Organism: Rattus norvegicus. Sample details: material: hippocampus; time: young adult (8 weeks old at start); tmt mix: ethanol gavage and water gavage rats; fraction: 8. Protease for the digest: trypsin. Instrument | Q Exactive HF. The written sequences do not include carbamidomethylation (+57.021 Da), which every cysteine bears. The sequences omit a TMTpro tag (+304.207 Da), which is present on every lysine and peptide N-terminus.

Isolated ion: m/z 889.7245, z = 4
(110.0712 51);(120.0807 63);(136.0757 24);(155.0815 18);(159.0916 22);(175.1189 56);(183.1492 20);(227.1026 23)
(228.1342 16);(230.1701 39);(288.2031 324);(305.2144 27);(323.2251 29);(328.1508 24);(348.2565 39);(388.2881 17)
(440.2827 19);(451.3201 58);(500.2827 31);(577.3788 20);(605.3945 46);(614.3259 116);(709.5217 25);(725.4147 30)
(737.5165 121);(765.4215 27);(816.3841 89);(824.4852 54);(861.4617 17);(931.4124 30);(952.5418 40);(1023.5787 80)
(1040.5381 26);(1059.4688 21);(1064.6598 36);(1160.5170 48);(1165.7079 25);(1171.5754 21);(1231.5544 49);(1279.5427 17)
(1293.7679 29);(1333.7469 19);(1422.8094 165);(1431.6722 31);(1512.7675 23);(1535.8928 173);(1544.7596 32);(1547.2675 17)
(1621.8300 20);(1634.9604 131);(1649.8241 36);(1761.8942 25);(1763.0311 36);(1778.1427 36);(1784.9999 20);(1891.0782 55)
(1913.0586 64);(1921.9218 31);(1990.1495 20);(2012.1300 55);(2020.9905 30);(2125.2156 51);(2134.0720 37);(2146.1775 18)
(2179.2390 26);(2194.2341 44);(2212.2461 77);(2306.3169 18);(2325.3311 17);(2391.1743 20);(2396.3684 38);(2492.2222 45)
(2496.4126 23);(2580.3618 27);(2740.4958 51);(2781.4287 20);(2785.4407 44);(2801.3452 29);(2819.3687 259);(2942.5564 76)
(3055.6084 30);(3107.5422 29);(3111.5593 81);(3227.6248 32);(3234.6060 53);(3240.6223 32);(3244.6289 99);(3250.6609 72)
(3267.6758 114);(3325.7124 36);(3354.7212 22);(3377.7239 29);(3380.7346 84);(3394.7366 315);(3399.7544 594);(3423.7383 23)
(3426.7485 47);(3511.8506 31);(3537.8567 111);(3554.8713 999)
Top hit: no confident match
Observed mass: 3554.869 Da